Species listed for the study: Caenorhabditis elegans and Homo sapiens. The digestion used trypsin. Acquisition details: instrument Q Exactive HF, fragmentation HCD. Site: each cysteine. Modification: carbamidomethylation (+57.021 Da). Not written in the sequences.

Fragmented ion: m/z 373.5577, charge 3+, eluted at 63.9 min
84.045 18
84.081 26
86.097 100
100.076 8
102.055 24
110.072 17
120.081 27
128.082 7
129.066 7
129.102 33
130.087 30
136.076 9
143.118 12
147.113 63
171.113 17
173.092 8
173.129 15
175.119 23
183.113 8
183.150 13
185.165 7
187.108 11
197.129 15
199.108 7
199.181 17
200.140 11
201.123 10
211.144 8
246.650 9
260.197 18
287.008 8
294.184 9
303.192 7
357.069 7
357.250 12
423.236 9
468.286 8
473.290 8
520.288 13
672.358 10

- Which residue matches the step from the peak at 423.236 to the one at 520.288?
  The separation is 97.052, consistent with proline (P) at residue mass 97.053.

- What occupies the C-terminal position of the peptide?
  K = lysine.

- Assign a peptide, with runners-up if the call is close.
  1. VVHSPLEPLK - 99%

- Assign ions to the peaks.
  84.045 Imm-E-H2O
84.081 Imm-K-NH3
86.097 Imm-L/I
102.055 Imm-E
110.072 Imm-H
129.102 y1-H2O
130.087 y1-NH3
147.113 y1
183.150 internal-PL-CO
211.144 internal-PL
260.197 y2
357.250 y3
423.236 b4
468.286 y4-H2O
520.288 b5

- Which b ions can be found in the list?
  b4 and b5.

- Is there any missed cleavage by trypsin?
  None present.

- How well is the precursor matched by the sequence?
  The m/z should be 373.5571 in theory, so the error is +1.5 ppm.

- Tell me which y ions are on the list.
  y1, y2 and y3.